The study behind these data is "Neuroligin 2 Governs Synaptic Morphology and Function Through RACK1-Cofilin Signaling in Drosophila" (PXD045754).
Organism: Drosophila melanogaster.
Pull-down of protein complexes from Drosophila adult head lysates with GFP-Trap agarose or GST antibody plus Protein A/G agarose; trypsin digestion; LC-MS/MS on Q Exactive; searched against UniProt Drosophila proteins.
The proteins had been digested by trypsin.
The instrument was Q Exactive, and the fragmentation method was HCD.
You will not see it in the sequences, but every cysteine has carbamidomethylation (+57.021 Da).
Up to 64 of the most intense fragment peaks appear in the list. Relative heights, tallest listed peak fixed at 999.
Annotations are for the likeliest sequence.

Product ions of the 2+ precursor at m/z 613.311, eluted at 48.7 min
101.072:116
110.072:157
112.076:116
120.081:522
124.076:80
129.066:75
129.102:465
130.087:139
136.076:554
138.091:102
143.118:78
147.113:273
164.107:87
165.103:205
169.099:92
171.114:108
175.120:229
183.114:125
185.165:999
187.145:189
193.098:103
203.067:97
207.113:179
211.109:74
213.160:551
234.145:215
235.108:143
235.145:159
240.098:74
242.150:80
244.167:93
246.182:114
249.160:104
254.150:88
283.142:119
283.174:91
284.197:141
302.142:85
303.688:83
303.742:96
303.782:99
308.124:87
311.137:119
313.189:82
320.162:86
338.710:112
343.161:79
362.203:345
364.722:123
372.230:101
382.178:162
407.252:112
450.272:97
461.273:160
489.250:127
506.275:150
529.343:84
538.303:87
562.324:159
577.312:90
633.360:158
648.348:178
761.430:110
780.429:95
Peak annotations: y1 +R (175.120) | y4 +PSF (506.275) | y5 +A (577.312) | y6 +A (648.348) | y7 +L (761.430) | b2 +SD (203.067) | y4-17 (489.250) | F immonium (120.081) | Y immonium (136.076)
Peptide call: SDVYLAAPSFR
P(correct): 0.99
Elemental formula: C56H84N14O17
Matched intensity: 20%
Backbone bonds with an ion: 6 of 10
Source protein: leucine--tRNA ligase (LeuRS-m, Q9VZ82)
Protein positions: 332-342
Species: Drosophila melanogaster
Neutral mass: 1224.607 Da
Order taken from the database: S1-D2, V3-Y4, P8-F10
Likely co-fragmented peptide: VIAYFATVGASK (2+, m/z 613.84): y1 (147.113) | b2 (213.160) | y2 (234.145) | b3 (284.197) | y4 (362.203) | y5 (461.273) | y6 (562.324) | y7 (633.360) | y8 (780.429)